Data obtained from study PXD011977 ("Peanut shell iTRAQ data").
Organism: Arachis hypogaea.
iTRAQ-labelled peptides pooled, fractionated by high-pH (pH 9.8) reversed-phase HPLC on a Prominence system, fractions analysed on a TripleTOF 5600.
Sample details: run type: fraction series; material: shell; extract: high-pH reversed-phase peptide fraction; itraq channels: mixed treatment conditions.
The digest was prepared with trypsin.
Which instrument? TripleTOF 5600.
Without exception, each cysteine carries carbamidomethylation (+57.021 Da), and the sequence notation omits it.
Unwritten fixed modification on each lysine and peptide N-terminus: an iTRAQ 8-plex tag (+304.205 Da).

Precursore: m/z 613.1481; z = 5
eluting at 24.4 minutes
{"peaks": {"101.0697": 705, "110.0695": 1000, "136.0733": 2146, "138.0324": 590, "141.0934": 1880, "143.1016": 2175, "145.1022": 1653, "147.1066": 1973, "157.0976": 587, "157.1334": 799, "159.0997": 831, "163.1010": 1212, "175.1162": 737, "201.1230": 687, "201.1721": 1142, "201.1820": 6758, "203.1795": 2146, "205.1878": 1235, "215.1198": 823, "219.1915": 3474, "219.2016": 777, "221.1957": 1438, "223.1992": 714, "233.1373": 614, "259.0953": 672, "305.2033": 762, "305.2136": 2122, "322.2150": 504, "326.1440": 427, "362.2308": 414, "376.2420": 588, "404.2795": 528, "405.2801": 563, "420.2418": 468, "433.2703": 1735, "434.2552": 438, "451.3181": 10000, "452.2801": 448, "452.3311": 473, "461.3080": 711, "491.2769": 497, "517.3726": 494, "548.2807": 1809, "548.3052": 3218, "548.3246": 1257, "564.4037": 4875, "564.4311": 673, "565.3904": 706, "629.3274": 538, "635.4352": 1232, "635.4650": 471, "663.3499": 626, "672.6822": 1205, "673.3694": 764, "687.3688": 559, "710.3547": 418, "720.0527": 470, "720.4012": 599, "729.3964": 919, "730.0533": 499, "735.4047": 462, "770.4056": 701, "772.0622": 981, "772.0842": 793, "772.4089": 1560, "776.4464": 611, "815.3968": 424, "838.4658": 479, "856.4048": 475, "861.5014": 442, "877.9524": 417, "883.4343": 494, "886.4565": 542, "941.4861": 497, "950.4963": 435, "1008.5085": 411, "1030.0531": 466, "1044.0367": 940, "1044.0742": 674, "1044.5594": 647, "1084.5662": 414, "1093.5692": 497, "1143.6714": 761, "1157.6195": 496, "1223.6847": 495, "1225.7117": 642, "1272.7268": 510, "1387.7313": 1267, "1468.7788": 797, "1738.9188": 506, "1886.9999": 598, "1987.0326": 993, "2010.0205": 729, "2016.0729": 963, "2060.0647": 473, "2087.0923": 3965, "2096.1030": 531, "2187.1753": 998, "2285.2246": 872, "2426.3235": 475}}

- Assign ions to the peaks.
  y1 at 451.32, y2 at 564.40, y3 at 635.44, b1 at 433.27, b2 at 548.31, b4 at 1143.67, b5 at 1272.73, b6 at 1387.73, b10 at 1887.00, b11 at 2016.07, b11++ at 1008.51, b11+++ at 672.68, b12 at 2087.09, b12++ at 1044.04, b13++ at 1093.57, b13+++ at 729.40, b14++ at 1157.62, b14+++ at 772.08, b13-H2O++ at 1084.57, a1 at 405.28, imm Q at 101.07, imm Y at 136.07, whole tag at 305.21

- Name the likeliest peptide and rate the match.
  QDYKEDITREEAVQLALK (99%)

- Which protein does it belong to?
  Proteasome subunit alpha type (Ahy_B04g071125, A0A444ZK37), residues 177 to 194.